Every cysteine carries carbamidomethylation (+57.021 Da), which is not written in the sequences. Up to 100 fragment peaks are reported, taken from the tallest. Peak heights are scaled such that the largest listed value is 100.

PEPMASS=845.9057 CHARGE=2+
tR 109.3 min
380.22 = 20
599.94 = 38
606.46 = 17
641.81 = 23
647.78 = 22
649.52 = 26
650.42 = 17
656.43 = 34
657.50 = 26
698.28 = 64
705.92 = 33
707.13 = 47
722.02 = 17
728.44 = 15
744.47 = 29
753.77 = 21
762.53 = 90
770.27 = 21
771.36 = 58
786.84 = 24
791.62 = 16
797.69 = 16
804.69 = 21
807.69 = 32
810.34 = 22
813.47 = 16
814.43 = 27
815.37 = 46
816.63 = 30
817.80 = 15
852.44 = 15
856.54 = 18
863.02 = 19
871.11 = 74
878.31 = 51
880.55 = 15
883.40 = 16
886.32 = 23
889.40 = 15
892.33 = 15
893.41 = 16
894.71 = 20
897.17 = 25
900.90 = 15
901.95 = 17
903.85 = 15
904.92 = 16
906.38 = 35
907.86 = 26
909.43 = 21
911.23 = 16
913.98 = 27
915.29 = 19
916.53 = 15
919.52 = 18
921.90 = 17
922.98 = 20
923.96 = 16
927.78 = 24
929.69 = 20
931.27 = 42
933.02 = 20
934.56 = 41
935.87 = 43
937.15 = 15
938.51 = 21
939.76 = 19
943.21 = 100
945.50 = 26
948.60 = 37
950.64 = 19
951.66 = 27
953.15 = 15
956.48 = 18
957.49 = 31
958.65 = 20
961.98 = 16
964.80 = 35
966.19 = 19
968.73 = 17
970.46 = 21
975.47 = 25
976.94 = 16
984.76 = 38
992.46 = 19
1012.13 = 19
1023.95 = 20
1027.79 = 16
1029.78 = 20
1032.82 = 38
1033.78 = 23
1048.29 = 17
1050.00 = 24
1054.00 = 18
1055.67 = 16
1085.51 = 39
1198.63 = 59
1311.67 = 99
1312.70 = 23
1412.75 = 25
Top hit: DSGGGDRVVNQLLTEM
P(correct): 90%
Competing matches: none in contention
Elemental formula: C68H115N21O27S
Monoisotopic mass: 1689.7992 Da
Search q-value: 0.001
Source protein: Cell division cycle protein 48 (cdc48, Q9P3A7)
Location: 612-627
Measured neutral mass: 1689.797 Da
Order not shown by the fragments: D1-V8, V9-N10
Fragment ions: 1311.67 = b13; 1198.63 = b12; 771.36 = b15(2+); 707.13 = b14(2+); 1085.51 = b11; 599.94 = b12(2+); 656.43 = b13(2+); 957.49 = b10; 744.47 = b8; 1412.75 = b14; 1312.70 = b13+i; 958.65 = b10+i; 380.22 = y3; 606.46 = y5

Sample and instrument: Sample source (organism): Schizosaccharomyces pombe OY26. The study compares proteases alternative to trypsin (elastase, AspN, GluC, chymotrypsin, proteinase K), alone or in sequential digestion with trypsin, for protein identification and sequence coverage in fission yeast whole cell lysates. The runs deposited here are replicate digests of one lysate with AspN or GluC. Sample conditions: strain: oy26; material: whole cell lysate; extract: in-gel digest with AspN. Digestion enzyme: Asp-N. MS instrument: LTQ Orbitrap Elite | fragmentation: CID. MS2 resolution: low (0.5 m/z tolerance).